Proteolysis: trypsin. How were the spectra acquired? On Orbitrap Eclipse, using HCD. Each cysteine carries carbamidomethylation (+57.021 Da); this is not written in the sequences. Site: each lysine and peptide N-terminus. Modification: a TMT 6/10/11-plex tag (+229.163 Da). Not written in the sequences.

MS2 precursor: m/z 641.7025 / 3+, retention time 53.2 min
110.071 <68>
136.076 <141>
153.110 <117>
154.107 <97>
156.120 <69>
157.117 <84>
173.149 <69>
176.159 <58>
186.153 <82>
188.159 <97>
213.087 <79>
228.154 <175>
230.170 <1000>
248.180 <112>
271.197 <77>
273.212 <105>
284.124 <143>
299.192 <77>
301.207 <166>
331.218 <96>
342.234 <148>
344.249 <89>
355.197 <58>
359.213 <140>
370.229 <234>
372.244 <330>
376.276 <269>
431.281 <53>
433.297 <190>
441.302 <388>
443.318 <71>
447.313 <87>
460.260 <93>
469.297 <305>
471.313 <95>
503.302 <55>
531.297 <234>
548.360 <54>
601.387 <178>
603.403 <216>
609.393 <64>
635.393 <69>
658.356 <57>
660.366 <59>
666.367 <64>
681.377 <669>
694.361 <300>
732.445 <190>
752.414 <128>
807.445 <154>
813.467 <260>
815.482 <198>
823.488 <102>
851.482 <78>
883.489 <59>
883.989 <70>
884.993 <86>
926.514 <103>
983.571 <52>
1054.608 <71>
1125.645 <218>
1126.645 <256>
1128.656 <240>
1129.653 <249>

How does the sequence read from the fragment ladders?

The precursor at m/z 641.7025, charge 3+, has a neutral mass of 1922.086 Da.

In the y series, reading runs from the C-terminus and begins at water plus a proton (19.018):
y1 376.276: +357.258 = K(+229.16)
y2 447.313: +71.037 = A
y3 548.360: +101.047 = T
y4 635.393: +87.033 = S
y5 732.445: +97.052 = P
MH+ - last y ion: 1190.65 = residues not identified by this step

In the b series, reading runs from the N-terminus and begins at a proton (1.007):
b1 359.213: +358.206 = E with the terminal +229.16
b2 460.260: +101.047 = T
b3 531.297: +71.037 = A
b4 694.361: +163.064 = Y
b5 807.445: +113.084 = L/I

Between the cleavages of b 807.445 and y 732.445, by the precursor mass: 384.21 = residues not identified by this step

So far the sequence reads ETAYL[384.21]PSTAK, with masses in place of the unread parts. Leu and Ile weigh the same, so both are written L.

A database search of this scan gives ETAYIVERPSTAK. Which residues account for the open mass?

VER weighs 384.212, for the gap of 384.21.
Peptide mass: 1922.088 Da (calculated).

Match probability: 99%
Ion assignments: 136.076 (imm Y), 230.170 (whole tag), 331.218 (a1), 359.213 (b1), 376.276 (y1), 447.313 (y2), 460.260 (b2), 503.302 (a3), 531.297 (b3), 548.360 (y3), 635.393 (y4), 666.367 (a4), 694.361 (b4), 732.445 (y5), 807.445 (b5)